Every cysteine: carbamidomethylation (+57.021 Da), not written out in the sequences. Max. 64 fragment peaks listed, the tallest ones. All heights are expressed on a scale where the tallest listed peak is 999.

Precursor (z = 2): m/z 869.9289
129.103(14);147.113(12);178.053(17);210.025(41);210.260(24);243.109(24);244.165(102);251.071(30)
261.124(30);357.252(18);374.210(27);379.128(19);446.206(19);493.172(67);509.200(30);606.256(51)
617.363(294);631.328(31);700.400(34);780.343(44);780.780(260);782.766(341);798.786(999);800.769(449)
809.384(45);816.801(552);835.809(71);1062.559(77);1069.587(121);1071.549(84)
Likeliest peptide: SM(+31.99)QNLANALM(+15.99)PYLPK
Posterior probability: 90%
PTMs: dioxidation on M2 and oxidation on M10
Precursor error: +0.2 ppm
Share of listed intensity explained: 18%
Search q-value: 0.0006
From protein: Uncharacterized protein (CHLRE_02g115800v5, A0A2K3E3B1)
Position in protein: 235-249
Organism: Chlamydomonas reinhardtii
Order not shown by the fragments: S1-M2, N7-M10, P11-Y12
Peaks accounted for: y1-H2O at 129.10, y1 at 147.11, y2 at 244.17, b2 at 251.07, y3 at 357.25, b3 at 379.13, b4 at 493.17, b5 at 606.26, y5 at 617.36, y6-CH4SO at 700.40, y9 at 1062.56

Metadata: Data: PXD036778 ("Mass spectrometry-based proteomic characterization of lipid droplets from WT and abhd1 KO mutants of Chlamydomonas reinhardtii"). Organism: Chlamydomonas reinhardtii. Recorded for this sample: material: isolated lipid droplets; treatment: nitrogen starvation; genotype: abhd1-1 knockout. Proteolysis: trypsin. The data come from Q Exactive HF.